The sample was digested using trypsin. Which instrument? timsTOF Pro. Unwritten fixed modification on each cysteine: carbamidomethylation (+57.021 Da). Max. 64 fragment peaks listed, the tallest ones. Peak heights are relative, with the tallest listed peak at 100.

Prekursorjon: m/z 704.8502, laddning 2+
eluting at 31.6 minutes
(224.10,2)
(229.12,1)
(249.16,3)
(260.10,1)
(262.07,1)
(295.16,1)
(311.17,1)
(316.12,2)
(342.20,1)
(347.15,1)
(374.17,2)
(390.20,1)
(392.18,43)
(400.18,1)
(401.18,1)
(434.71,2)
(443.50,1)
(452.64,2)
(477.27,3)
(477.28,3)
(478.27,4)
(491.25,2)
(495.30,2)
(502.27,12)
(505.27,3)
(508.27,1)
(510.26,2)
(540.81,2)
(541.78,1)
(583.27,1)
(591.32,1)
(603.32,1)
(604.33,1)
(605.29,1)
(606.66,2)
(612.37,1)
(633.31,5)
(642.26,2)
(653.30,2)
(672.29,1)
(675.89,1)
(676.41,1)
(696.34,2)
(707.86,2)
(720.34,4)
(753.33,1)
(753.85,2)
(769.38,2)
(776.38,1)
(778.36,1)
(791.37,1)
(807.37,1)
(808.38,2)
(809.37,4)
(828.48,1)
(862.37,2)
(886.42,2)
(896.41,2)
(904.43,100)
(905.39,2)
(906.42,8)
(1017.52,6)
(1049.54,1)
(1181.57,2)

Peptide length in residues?
The peptide has 13 residues.

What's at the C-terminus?
Arginine [R].

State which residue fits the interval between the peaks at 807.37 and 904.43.
For a gap of 97.06, the match is proline (P), with residue mass 97.05.

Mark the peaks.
{"y(5)": 502.27, "y(6)": 633.31, "y(7)": 720.34, "y(8)": 807.37, "y(9)": 904.43, "y(10)": 1017.52, "b(2)": 229.12, "b(3)": 392.18, "b(4)": 505.27, "b(7)": 776.38, "y(9)-H2O": 886.42, "b(3)-H2O": 374.17, "a(4)": 477.27, "precursor-NH3^2+": 696.34, "int. MGA": 260.10}

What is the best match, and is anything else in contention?
#1 IDYLPSSMGAQAR (very strong, 99%)